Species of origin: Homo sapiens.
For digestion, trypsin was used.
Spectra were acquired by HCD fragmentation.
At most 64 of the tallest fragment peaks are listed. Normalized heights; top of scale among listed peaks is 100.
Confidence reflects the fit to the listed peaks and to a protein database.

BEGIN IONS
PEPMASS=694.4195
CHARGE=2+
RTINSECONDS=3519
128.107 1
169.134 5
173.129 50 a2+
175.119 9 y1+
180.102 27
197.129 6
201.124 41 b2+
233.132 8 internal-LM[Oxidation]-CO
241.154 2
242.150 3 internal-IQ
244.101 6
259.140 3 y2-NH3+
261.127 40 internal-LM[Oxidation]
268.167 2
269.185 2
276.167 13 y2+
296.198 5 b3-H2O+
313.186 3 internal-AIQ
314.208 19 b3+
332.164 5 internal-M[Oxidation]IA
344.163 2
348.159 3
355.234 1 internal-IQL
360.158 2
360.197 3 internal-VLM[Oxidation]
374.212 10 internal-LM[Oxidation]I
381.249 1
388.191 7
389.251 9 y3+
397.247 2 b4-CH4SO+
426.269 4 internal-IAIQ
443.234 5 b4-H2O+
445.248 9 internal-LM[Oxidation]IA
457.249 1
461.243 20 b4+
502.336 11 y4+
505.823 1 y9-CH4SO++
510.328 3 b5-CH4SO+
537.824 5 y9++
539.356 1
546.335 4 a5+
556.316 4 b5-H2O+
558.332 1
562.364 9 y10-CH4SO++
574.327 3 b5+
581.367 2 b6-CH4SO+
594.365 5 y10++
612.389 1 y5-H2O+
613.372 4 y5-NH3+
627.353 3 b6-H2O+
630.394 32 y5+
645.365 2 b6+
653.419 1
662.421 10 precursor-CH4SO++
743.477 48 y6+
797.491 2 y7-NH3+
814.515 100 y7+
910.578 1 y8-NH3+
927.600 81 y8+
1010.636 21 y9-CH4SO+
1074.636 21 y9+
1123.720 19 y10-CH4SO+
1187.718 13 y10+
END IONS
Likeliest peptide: TVLM[Oxidation]IAIQLITR
Posterior probability: 0.99
Mods: oxidation on M4; Formula: C62H114N16O17S; Theoretical neutral mass: 1386.8269 Da; Precursor mass error: -1.7 ppm; Share of listed intensity explained: 90%; Bond coverage: 10 of 11; Protein match: Casein kinase I isoform gamma-2 (CSNK1G2, P78368); Protein's organism: Homo sapiens; Observed mass: 1386.824 Da